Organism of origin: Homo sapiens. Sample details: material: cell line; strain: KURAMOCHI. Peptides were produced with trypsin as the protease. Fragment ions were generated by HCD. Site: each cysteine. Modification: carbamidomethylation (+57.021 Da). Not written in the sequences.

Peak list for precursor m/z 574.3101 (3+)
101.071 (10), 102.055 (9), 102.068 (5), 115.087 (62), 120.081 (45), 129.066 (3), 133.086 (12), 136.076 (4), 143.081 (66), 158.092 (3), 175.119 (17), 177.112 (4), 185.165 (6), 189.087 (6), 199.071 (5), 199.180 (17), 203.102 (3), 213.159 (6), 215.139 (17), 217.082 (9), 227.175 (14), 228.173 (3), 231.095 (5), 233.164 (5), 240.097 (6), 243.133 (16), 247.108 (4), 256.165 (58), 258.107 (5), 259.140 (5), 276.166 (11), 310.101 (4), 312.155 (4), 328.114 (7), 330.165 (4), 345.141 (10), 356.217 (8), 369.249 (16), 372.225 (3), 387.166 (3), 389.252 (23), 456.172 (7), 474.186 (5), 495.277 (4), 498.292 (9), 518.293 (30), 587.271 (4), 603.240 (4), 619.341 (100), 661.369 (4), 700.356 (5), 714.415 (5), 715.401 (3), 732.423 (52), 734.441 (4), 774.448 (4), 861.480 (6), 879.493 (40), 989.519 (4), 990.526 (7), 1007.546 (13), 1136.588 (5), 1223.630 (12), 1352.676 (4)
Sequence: (carb)-VLLESEQFLTELTR
Assignment confidence: high
Modifications: carbamylation on the N-terminus; Elemental formula: C76H125N19O26; Monoisotopic mass: 1719.9043 Da; Share of listed intensity explained: 88%; Cleavages seen: 13 of 13; From protein: Signal recognition particle 14 kDa protein (SRP14, P37108); Protein positions: 2-15; Observed mass: 1719.908 Da
Interpreted peaks: y5 (619.341), b1 (143.081), a1 (115.087), b2 (256.165), y6 (732.423), imm(F) (120.081), y7 (879.493), y4 (518.293), y3 (389.252), internal-LT (215.139), internal-LL-CO (199.180), y1 (175.119), b3 (369.249), internal-LE (243.133), internal-LL (227.175), y8 (1007.546), y10 (1223.630), y2 (276.166), imm(Q) (101.071), internal-SEQ (345.141), imm(E) (102.055), internal-ES (217.082), b4 (498.292), internal-LLE (356.217), y8-NH3 (990.526), internal-ES-CO (189.087), y7-H2O (861.480), internal-EQ-H2O (240.097), y6-H2O (714.415), internal-ES-H2O (199.071), y2-NH3 (259.140), internal-EQ (258.107), internal-TE (231.095), y9 (1136.588), internal-ESEQ (474.186), y11 (1352.676), internal-LES (330.165), internal-LES-H2O (312.155), y8-H2O++ (495.277), a2 (228.173), y6-NH3 (715.401), y3-NH3 (372.225), y1-NH3 (158.092), internal-TE-CO (203.102)